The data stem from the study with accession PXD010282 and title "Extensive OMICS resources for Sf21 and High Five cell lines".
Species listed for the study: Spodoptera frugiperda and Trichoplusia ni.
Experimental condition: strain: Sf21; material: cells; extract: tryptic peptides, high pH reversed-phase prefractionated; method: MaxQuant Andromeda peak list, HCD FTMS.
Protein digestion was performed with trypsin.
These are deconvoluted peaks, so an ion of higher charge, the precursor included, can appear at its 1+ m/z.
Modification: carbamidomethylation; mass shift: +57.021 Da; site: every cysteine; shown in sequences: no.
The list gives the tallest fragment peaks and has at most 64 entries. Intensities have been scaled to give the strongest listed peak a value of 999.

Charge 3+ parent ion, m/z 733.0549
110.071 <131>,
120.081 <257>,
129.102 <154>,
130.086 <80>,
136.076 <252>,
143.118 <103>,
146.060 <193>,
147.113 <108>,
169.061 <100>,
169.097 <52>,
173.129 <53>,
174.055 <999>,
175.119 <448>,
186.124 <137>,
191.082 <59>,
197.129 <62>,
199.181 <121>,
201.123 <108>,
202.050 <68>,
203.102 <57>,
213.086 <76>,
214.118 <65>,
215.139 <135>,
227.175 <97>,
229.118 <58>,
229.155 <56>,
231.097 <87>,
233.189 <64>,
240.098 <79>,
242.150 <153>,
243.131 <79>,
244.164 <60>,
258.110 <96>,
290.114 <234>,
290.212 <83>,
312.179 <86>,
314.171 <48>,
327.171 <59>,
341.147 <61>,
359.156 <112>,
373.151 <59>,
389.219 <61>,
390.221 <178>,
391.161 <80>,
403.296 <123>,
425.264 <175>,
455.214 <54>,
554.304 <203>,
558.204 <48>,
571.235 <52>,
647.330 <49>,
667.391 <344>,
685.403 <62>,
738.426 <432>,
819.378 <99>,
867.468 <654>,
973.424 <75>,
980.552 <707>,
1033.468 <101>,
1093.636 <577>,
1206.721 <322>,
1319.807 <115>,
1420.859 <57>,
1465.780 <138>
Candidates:
* AW[Dioxidation]TEQETLLLLEALELHR, 0.90
Modified residues: dioxidation on W2
Elemental formula: C98H157N25O32
Matched intensity: 57%
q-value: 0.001
Precursor neutral mass: 2196.143 Da
Peak identities: 175.119 is y1, 312.179 is y2, 425.264 is y3, 554.304 is y4, 667.391 is y5, 738.426 is y6, 867.468 is y7, 980.552 is y8, 1093.636 is y9, 1206.721 is y10, 1319.807 is y11, 1420.859 is y12, 290.114 is b2, 391.161 is b3, 373.151 is b3-18, 973.424 is b8-18, 197.129 is internal-TL-18, 199.181 is internal-LL-28, 203.102 is internal-TE-28, 213.086 is internal-TE-18, 215.139 is internal-TL, 227.175 is internal-LL, 231.097 is internal-TE, 240.098 is internal-EQ-18, 258.110 is internal-EQ, 314.171 is internal-LEA, 341.147 is internal-TEQ-18, 359.156 is internal-TEQ, 110.071 is immonium H